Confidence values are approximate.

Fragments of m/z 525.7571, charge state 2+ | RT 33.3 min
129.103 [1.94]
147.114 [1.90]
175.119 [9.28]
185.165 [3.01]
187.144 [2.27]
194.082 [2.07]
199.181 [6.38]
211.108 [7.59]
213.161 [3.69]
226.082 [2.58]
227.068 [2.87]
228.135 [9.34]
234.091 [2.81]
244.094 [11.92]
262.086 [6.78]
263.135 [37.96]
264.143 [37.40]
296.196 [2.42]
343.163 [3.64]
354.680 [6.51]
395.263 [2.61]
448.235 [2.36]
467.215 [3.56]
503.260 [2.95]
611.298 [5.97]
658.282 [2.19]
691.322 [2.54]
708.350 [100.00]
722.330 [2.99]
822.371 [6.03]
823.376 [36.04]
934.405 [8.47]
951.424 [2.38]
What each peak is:
* 175.119 = y1
* 448.235 = y3
* 611.298 = y4
* 708.350 = y5
* 354.680 = y5 2+
* 823.376 = y6
* 228.135 = b2
* 343.163 = b3
* 691.322 = y5-NH3
* 934.405 = y7-NH3
* 467.215 = y7-H2O 2+
* 211.108 = b2-NH3
* 244.094 = internal-QD
Top hit: VQDPYC[Carbamidomethyl]IR
Estimated confidence: confident
Mods: carbamidomethylation on C6
Chemical formula: C45H71N13O14S
Intensity explained: 61%
Bond coverage: 5 of 7
Taxon: Brucella abortus
Neutral mass: 1049.500 Da

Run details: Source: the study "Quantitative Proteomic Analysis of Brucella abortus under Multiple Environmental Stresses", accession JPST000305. Sample organism: Brucella abortus. The sample: strain: 104-M; material: cells. The peptides come from proteins digested with trypsin. For these measurements the instrument was Q Exactive.